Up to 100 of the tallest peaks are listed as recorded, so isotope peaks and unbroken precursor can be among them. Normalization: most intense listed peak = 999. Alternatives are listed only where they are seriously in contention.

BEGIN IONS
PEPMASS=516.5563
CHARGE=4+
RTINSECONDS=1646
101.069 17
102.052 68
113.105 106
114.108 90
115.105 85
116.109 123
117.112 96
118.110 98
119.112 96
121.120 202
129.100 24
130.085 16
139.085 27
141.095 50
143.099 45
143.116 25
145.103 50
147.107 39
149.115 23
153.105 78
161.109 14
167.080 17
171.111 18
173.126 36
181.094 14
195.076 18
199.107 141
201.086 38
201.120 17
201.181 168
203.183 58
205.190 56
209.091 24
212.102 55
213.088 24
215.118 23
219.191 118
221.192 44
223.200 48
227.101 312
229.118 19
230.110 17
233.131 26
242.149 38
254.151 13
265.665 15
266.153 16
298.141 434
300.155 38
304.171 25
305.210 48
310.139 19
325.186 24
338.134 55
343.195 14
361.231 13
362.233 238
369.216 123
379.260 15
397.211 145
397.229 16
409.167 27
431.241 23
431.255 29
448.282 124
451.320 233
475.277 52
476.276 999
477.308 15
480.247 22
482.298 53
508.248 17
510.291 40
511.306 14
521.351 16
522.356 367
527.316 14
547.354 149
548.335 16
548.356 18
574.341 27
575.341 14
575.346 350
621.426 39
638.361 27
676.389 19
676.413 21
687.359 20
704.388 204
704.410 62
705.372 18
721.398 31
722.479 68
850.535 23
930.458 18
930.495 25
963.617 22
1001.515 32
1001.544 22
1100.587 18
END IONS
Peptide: [iTRAQ8plex]-GNVEPEAVLQTVAK[iTRAQ8plex] - 99%
Modified residues: an iTRAQ 8-plex tag on the N-terminus and an iTRAQ 8-plex tag on K14; Molecular formula: C77[13C]14H155N23[15N]2O28; Theoretical neutral mass: 2062.1884 Da; Precursor error: +3.7 ppm; Share of listed intensity explained: 70%; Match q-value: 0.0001
Fragment assignments:
113.105 tag reporter
114.108 tag reporter
115.105 tag reporter
116.109 tag reporter
117.112 tag reporter
118.110 tag reporter
119.112 tag reporter
121.120 tag reporter
171.111 int AV
199.107 int EP-CO
201.086 int EA
209.091 int EP-H2O
227.101 int EP
229.118 int VE
242.149 int LQ
298.141 int PEA
300.155 int EAV
362.233 b1
397.211 int PEAV
448.282 a2
451.320 y1
476.276 b2
510.291 int PEAVL
522.356 y2
547.354 a3
548.356 a3 iso1
575.346 b3
621.426 y3
676.389 a4
687.359 b4-NH3
704.388 b4
722.479 y4
850.535 y5
930.495 b6
963.617 y6
1001.515 b7
1100.587 b8

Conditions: Sample species: Arachis hypogaea. Sample details: run type: fraction series; material: shell; extract: high-pH reversed-phase peptide fraction; itraq channels: mixed treatment conditions. The proteins underwent trypsin digestion. Instrument for these spectra: TripleTOF 5600.